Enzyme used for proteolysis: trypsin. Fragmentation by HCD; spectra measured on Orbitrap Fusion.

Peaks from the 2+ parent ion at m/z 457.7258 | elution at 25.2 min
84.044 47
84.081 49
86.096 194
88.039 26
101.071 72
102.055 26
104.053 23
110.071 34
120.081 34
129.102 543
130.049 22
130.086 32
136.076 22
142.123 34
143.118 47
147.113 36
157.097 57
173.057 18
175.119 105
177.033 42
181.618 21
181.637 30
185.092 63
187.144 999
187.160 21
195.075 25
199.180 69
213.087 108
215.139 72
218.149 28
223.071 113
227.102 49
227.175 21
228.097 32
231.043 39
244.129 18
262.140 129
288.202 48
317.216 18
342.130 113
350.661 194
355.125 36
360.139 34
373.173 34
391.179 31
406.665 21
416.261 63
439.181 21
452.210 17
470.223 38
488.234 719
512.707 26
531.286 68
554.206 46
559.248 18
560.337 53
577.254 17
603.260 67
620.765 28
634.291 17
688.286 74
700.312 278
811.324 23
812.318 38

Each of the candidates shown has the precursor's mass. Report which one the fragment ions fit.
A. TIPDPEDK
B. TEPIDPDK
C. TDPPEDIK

A = TIPDPEDK. The number of matched b and y ions is 8 for A, 2 for B and 1 for C.

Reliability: secure
Annotated peaks:
187.14	a2
488.23	y4
129.10	y1-H2O
700.31	y6
350.66	y6(2+)
86.10	imm(L/I)
262.14	y2
342.13	internal DPE
213.09	internal PD
215.14	b2
603.26	y5
185.09	internal PD-CO
227.10	internal PE
84.08	imm(K-NH3)
84.04	imm(E-H2O)
554.21	internal PDPED
470.22	y4-H2O
147.11	y1
373.17	y3-H2O
130.09	y1-NH3
391.18	y3
102.06	imm(E)
88.04	imm(D)
439.18	internal PDPE
244.13	y2-H2O